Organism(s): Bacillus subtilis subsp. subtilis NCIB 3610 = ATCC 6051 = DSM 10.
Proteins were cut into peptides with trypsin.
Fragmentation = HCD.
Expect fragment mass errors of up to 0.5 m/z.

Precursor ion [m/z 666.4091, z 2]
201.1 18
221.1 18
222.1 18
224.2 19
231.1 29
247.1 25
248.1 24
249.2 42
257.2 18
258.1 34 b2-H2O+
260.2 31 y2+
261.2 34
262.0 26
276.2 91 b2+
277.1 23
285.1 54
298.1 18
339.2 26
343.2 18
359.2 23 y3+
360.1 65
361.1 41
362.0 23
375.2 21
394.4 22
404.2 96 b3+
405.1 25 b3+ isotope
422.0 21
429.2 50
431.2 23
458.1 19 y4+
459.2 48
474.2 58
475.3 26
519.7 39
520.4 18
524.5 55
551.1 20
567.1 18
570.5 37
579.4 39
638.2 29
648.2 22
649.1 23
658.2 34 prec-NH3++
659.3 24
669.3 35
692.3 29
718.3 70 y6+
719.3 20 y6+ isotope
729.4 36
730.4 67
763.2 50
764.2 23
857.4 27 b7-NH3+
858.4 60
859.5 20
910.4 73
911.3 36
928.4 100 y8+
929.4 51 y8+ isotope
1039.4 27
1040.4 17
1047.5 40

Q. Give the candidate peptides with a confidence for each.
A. FKQPIPYVVIK
Probability: 99%

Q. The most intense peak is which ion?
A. You are looking at y8+ at m/z 928.4, which corresponds to the last 8 residues (PIPYVVIK), charge 1+.

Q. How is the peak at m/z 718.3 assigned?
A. The peak at m/z 718.3 is assigned to y6+, which represents the last 6 residues (PYVVIK), charge 1+.